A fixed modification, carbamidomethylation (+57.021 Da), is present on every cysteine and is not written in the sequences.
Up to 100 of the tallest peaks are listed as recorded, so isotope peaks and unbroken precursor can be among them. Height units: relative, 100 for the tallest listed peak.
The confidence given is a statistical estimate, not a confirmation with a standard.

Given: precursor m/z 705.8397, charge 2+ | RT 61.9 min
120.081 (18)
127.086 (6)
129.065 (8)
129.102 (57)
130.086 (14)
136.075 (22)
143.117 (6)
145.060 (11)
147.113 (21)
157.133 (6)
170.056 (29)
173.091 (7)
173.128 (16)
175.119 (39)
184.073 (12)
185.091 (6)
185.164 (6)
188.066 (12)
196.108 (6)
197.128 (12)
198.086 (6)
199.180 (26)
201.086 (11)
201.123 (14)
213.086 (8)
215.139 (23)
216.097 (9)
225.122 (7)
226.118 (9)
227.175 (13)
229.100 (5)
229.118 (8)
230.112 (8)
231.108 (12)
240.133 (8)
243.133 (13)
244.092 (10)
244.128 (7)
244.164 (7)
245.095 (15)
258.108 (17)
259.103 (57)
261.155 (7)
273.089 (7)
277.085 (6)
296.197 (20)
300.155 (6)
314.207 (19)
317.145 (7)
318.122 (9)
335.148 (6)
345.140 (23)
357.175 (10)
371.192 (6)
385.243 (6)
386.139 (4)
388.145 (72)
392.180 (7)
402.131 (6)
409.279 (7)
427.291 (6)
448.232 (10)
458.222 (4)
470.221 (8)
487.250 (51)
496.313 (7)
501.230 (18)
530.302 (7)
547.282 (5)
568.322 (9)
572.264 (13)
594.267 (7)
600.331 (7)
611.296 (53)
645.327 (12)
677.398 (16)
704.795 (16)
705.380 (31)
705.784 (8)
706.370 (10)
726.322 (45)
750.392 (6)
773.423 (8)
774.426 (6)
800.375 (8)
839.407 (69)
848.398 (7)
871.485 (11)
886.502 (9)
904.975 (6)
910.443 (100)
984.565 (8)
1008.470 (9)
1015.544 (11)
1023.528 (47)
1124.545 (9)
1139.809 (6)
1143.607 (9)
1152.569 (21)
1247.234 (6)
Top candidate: (+43.01)-SGAELALDYLCR 99%
Mods: carbamylation on the N-terminus | Elemental formula: C59H95N17O21S | Precursor mass error: +2.8 ppm | Matched intensity: 51% | Protein's organism: Homo sapiens | Precursor neutral mass: 1409.665 Da | Stretches of unproven order: S1-G2
Ion assignments:
ion	m/z
GA internal	129.065
Y immonium	136.075
b2-H2O	170.056
AE-CO internal	173.091
y1	175.119
b2	188.066
AE internal	201.086
LD-CO internal	201.123
EL-CO internal	215.139
EL-H2O internal	225.122
LD internal	229.118
a3	231.108
EL internal	243.133
GAE internal	258.108
b3	259.103
ALD internal	300.155
y2-NH3	318.122
y2	335.148
GAEL internal	371.192
b4	388.145
LDY internal	392.180
y3	448.232
b5	501.230
b6	572.264
y4-NH3	594.267
y4	611.296
y5	726.322
b8	800.375
y6	839.407
y7	910.443
y8	1023.528
y9	1152.569

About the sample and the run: This one is from Homo sapiens. Cleavage enzyme: trypsin. Ion dissociation was performed by HCD.